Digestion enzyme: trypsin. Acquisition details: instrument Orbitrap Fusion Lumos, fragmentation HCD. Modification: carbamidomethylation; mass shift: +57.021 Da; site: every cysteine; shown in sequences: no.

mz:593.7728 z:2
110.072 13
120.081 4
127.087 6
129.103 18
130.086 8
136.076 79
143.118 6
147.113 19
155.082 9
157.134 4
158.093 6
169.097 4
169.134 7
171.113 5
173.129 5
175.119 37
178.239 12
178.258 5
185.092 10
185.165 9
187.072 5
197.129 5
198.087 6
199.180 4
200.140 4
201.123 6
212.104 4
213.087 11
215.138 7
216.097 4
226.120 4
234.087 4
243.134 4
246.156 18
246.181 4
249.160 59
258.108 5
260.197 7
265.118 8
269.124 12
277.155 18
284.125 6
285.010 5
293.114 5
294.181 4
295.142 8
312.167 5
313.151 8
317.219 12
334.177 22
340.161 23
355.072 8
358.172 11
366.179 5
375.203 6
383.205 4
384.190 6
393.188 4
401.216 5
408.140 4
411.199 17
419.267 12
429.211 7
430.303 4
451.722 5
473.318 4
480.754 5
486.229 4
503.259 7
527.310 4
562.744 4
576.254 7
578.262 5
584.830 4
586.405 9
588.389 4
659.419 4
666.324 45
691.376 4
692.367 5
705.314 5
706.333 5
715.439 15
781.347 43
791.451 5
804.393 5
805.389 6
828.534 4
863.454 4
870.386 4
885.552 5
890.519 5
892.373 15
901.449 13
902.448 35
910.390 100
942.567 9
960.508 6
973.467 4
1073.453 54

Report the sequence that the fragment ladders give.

The precursor is at m/z 593.7728, its charge is 2+, and its neutral mass is 1185.531 Da.

The y-ion series, read from the C-terminus, with a start of 19.018 (water plus a proton):
y1 175.119: +156.101 = R
y2 246.156: +71.037 = A
y3 375.203: +129.047 = E
y4 503.259: +128.056 = Q
y5 666.324: +163.065 = Y
y6 781.347: +115.023 = D
y7 910.390: +129.043 = E
y8 1073.453: +163.063 = Y
Taking the last y ion from MH+ leaves 113.09 = L/I

The matched peptide reads IYEDYQEAR and has a calculated mass of 1185.530 Da. The ladders do not distinguish L from I.

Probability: 99%
Interpreted peaks:
175.119 y1
246.156 y2
375.203 y3
503.259 y4
666.324 y5
781.347 y6
910.390 y7
1073.453 y8
277.155 b2
158.093 y1-17
358.172 y3-17
486.229 y4-17
892.373 y7-18
249.160 a2
258.108 QE internal
265.118 YE-28 internal
293.114 YE internal
408.140 YED internal
136.076 imm. Y